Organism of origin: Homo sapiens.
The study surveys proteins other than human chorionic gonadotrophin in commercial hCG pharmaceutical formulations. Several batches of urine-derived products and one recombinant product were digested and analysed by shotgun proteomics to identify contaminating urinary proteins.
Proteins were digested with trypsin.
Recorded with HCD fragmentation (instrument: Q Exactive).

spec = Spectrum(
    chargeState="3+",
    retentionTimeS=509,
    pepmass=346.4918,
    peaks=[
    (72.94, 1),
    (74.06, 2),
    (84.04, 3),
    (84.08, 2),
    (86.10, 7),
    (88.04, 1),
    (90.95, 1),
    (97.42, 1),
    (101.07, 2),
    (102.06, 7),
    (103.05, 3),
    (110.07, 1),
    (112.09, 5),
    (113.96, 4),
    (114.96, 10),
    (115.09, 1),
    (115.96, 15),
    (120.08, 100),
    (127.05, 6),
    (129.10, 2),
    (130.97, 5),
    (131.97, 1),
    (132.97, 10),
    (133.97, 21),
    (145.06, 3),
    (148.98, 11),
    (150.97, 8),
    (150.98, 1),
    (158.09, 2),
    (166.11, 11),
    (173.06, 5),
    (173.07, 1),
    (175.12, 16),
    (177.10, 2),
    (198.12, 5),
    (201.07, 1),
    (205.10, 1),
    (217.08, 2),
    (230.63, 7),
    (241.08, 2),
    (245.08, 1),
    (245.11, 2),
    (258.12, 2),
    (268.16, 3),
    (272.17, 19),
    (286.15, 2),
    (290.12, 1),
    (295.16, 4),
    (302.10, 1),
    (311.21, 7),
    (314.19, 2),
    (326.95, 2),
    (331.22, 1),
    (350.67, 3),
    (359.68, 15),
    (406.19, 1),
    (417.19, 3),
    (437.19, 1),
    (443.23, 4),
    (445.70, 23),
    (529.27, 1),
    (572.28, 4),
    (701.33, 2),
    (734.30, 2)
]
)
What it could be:
1. FGDEEERR: very strong, 99%
Modifications: none; Chemical formula: C42H64N14O17; Monoisotopic mass: 1036.4574 Da; Bond coverage: 7 of 7; Protein match: Frizzled-4 (FZD4, Q9ULV1); Organism: Homo sapiens; Precursor neutral mass: 1036.454 Da; Residues the ladder does not order: none
Explained peaks: 84.04 -> immonium E-H2O | 88.04 -> immonium D | 102.06 -> immonium E | 112.09 -> immonium R-NH3 | 120.08 -> immonium F | 145.06 -> internal GD-CO | 158.09 -> y1-NH3 | 166.11 -> y2^2 | 173.06 -> internal GD | 175.12 -> y1 | 177.10 -> a2 | 205.10 -> b2 | 217.08 -> internal DE-CO | 230.63 -> y3^2 | 245.08 -> internal DE | 286.15 -> y4-H2O^2 | 295.16 -> y4^2 | 302.10 -> internal GDE | 314.19 -> y2-NH3 | 331.22 -> y2 | 350.67 -> y5-H2O^2 | 359.68 -> y5^2 | 417.19 -> y6^2 | 437.19 -> y7-NH3^2 | 443.23 -> y3-NH3 | 445.70 -> y7^2 | 572.28 -> y4-NH3 | 701.33 -> y5-NH3